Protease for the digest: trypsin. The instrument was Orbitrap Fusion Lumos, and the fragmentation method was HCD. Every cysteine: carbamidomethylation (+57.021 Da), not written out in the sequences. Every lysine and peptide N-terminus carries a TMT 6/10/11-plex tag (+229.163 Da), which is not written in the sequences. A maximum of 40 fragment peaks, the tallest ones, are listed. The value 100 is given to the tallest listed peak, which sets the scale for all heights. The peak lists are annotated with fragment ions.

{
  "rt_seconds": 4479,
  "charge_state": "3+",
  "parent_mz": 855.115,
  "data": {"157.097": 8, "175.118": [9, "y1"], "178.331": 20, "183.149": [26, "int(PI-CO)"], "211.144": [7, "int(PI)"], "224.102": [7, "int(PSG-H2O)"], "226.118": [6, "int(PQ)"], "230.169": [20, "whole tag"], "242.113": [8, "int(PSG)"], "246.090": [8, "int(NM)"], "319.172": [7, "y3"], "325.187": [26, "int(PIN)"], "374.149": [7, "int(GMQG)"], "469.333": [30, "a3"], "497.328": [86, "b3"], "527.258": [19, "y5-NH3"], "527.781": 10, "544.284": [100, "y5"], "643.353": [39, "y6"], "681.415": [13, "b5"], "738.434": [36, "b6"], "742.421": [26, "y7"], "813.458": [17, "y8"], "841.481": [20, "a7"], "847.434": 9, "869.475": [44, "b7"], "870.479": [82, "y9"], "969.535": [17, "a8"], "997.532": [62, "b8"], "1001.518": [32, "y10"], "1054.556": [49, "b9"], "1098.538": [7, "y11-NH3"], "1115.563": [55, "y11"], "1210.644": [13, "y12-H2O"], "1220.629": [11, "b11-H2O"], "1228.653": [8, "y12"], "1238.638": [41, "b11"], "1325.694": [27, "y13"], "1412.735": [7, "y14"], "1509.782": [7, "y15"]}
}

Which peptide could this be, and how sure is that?
GPIPSGMQGPSPINMGAVVPQGSR
How sure: 0.99
Other candidates: none found